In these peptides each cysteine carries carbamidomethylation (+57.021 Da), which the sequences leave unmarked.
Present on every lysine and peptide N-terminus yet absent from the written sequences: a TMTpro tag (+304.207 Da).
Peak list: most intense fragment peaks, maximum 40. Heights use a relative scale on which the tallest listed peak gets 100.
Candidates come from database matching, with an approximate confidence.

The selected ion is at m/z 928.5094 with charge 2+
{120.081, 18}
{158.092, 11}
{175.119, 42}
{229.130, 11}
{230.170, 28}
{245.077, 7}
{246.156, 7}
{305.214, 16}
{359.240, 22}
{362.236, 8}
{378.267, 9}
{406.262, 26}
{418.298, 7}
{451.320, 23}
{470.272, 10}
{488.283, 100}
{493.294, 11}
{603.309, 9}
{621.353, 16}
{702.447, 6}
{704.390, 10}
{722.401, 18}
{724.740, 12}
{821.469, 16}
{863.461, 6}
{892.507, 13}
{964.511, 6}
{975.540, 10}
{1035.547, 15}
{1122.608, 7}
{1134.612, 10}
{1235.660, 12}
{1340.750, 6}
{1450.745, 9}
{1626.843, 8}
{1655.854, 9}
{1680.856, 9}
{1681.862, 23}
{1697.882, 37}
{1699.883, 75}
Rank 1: TSQTVATFLDELAR
Confidence: 99%
Other contenders: none
Modifications: only the fixed ones; Elemental formula: C75[13C]7H135N19[15N]2O27; Theoretical neutral mass: 1855.0012 Da; Matched intensity: 64%; Protein: Thimet oligopeptidase (Thop1, P24155); Protein's organism: Rattus norvegicus; Neutral mass: 1855.004 Da; Stretches of unproven order: F8-L9
Matched peaks: 120.081: imm. F; 158.092: y(1)-NH3; 175.119: y(1); 229.130: y(2)-NH3; 245.077: internal-DE; 246.156: y(2); 305.214: tag ion; 359.240: y(3); 378.267: a(1); 406.262: b(1); 470.272: y(4)-H2O; 488.283: y(4); 493.294: b(2); 603.309: y(5); 621.353: b(3); 704.390: b(4)-H2O; 722.401: b(4); 821.469: b(5); 863.461: y(7); 892.507: b(6); 964.511: y(8); 975.540: b(7)-H2O; 1035.547: y(9); 1122.608: b(8)-H2O; 1134.612: y(10); 1235.660: y(11); 1450.745: y(13)

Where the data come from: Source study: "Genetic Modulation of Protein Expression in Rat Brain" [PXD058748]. The sample originates from Rattus norvegicus. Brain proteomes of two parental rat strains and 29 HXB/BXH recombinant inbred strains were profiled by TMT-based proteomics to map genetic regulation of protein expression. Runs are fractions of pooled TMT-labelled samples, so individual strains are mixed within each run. The sample: material: whole brain. For digestion, trypsin was used. For these measurements the instrument was Orbitrap Fusion and fragmentation was done by HCD.